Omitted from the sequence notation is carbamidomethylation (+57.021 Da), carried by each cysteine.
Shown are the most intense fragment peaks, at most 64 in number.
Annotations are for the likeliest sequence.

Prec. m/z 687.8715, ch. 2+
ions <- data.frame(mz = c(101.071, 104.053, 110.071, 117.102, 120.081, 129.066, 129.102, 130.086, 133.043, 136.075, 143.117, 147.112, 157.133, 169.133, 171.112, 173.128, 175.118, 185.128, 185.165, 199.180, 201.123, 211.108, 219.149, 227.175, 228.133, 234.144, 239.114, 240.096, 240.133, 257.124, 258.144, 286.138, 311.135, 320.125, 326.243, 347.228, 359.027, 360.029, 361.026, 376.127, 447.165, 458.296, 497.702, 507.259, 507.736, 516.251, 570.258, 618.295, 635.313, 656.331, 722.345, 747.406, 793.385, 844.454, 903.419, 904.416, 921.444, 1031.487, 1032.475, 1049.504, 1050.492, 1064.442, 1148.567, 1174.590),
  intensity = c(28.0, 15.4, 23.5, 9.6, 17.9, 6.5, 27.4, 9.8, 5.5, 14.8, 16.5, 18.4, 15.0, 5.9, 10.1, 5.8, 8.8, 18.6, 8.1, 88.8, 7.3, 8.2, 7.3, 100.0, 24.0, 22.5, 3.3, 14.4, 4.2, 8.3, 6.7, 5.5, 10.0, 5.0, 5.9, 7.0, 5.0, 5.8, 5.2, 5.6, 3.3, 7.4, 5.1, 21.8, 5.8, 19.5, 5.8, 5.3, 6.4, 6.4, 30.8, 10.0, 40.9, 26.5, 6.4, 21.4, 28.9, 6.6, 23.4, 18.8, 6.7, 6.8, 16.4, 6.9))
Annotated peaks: 147.112 is y1+ +K; 234.144 is y2+ +S; 347.228 is y3+ +L; 507.259 is y4+ +C; 635.313 is y5+ +Q; 722.345 is y6+ +S; 793.385 is y7+ +A; 921.444 is y8+ +Q; 1049.504 is y9+ +Q; 1148.567 is y10+ +V; 227.175 is b2+ +LL; 326.243 is b3+ +V; 129.102 is y1-H2O+; 130.086 is y1-NH3+; 618.295 is y5-NH3+; 904.416 is y8-NH3+; 1031.487 is y9-H2O+; 1032.475 is y9-NH3+; 516.251 is y9-H2O++; 199.180 is a2+; 173.128 is int. LS-CO; 201.123 is int. LS; 228.133 is int. VQ; 257.124 is int. QQ; 376.127 is int. SQC; 447.165 is int. ASQC; 101.071 is imm. Q; 133.043 is imm. C(cam)
Ranking: {"LLVQQASQCLSK": "confident"}
Molecular formula: C58H103N17O19S; Precursor error: -3.8 ppm; Share of listed intensity explained: 64%; Backbone bonds with an ion: 10 of 11; Source protein: Heterogeneous nuclear ribonucleoprotein U-like protein 2 (HNRNPUL2, Q1KMD3); Position in protein: 510-521; Taxon: Homo sapiens

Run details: In terms of species, the sample is from Homo sapiens. Conditions of this sample: clinical group: rheumatoid arthritis; material: CD8+ T cells; treatment: tocilizumab; time: 4 months; method: LC-MS/MS Q Exactive. These are HCD spectra.